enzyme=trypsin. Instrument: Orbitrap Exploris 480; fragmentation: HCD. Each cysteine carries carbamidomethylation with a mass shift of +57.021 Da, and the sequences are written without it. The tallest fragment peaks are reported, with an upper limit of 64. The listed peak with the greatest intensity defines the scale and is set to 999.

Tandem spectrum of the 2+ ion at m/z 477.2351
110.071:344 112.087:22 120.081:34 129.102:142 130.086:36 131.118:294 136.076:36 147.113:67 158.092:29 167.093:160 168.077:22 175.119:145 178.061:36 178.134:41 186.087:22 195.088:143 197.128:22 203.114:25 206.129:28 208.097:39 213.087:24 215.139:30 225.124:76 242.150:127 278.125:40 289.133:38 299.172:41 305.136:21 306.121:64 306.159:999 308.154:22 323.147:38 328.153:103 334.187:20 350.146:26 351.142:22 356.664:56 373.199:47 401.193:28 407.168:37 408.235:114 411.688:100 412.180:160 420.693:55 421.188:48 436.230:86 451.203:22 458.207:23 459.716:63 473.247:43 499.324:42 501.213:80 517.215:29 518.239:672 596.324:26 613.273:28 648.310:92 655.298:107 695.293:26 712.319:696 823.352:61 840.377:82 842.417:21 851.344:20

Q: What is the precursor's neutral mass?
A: 952.456 Da = 2 × (m/z − 1.00728).

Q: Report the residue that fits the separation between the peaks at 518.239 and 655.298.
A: The two peaks differ by 137.059; this matches histidine (H), residue mass 137.059.

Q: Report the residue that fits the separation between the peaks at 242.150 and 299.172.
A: Gap: 57.022 | Match: glycine (G) | Residue mass: 57.021

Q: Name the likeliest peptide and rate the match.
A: LQGHPDMR (0.99)

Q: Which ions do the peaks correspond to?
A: 110.071 [imm(H)], 112.087 [imm(R-NH3)], 158.092 [y1-NH3], 167.093 [internal-GH-CO], 175.119 [y1], 186.087 [internal-QG], 195.088 [internal-GH], 213.087 [internal-PD], 225.124 [b2-NH3], 242.150 [b2], 289.133 [y2-NH3], 299.172 [b3], 306.159 [y2], 323.147 [internal-QGH], 328.153 [y5++], 350.146 [internal-HPD], 356.664 [y6++], 407.168 [internal-GHPD], 408.235 [a4], 411.688 [y7-H2O++], 412.180 [y7-NH3++], 420.693 [y7++], 421.188 [y3], 436.230 [b4], 501.213 [y4-NH3], 518.239 [y4], 648.310 [b6], 655.298 [y5], 695.293 [y6-NH3], 712.319 [y6], 823.352 [y7-NH3], 840.377 [y7]

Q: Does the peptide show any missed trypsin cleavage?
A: None present.